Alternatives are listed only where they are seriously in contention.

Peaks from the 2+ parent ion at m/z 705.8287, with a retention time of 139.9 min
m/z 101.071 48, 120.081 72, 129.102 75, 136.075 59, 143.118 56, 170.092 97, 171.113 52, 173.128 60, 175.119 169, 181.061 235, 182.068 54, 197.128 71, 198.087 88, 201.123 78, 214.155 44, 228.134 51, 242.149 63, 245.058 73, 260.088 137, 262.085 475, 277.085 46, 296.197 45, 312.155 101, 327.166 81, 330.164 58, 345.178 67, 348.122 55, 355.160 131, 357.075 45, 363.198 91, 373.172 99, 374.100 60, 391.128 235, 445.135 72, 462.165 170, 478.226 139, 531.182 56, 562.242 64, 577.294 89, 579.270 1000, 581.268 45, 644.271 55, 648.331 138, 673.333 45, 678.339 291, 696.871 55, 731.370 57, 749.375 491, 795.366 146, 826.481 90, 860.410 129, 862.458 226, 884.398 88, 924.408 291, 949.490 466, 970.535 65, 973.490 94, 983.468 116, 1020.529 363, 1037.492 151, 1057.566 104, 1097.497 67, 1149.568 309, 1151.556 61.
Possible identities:
- NM[Oxidation]EASLAVPC[Carbamidomethyl]FR, 99%
Formula: C59H95N17O19S2
Precursor mass error: -0.2 ppm
Bond coverage: 8 of 11
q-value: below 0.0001
Ion assignments: F immonium 120.081, internal-AV-28 143.118, internal-AV 171.113, internal-SL-28 173.128, y1 175.119, internal-VP 197.128, b2-64 198.087, internal-SL 201.123, b2-17 245.058, b2 262.085, internal-M[Oxidation]E 277.085, internal-M[Oxidation]EA 348.122, b3-17 374.100, b3 391.128, b4-17 445.135, b4 462.165, b5-18 531.182, y4-17 562.242, y4 579.270, b6-18 644.271, y5 678.339, y6 749.375, y7 862.458, y8 949.490, y9 1020.529, y10 1149.568

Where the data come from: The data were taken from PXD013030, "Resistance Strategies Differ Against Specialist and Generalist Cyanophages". Conditions of this sample: organism: Synechococcus; treatment: uninfected. Digest: trypsin. Fragmentation was carried out by HCD, with Q Exactive as the instrument.